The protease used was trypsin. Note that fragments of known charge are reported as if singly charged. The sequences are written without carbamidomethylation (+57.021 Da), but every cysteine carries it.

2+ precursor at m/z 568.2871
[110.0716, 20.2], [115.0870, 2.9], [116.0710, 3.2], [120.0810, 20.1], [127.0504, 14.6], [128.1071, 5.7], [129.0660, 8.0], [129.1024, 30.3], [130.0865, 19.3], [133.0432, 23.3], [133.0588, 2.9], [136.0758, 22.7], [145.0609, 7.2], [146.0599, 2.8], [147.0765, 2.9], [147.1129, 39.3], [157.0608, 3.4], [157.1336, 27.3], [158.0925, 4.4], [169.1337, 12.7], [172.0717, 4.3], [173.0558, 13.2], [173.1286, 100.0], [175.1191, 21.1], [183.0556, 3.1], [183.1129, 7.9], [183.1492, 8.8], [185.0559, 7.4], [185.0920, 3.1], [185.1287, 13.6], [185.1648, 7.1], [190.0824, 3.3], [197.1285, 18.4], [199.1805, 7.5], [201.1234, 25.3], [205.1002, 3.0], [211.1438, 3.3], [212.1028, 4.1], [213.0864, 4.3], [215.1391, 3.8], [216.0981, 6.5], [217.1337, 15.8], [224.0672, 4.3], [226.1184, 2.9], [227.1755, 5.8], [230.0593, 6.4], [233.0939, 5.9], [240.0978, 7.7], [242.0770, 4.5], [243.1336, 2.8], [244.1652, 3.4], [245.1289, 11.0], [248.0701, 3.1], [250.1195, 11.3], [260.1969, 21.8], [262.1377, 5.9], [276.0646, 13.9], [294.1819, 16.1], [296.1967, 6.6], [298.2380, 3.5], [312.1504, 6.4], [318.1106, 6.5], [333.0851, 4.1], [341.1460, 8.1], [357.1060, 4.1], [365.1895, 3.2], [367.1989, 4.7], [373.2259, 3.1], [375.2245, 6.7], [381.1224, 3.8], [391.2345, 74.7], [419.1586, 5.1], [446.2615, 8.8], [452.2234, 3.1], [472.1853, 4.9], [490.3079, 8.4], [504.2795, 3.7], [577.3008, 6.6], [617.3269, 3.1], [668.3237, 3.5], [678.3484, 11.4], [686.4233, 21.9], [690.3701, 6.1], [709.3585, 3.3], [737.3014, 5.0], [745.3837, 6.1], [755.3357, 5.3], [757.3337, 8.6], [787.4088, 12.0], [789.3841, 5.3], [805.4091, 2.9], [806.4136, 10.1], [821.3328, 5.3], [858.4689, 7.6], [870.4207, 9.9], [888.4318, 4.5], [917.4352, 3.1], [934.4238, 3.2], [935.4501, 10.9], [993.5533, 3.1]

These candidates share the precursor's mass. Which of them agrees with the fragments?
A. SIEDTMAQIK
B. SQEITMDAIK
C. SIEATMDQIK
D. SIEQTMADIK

D, namely SIEQTMADIK. b and y ions that find a matching peak: 5 for A, 6 for B, 5 for C and 9 for D.

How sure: confident
Annotated peaks: 129.10 = y1-18 | 130.09 = y1-17 | 147.11 = y1 | 173.13 = a2 | 183.11 = b2-18 | 201.12 = b2 | 260.20 = y2 | 318.11 = internal MAD | 375.22 = y3 | 419.16 = internal TMAD | 446.26 = y4 | 577.30 = y5 | 678.35 = y6 | 789.38 = y7-17 | 806.41 = y7 | 917.44 = y8-18 | 935.45 = y8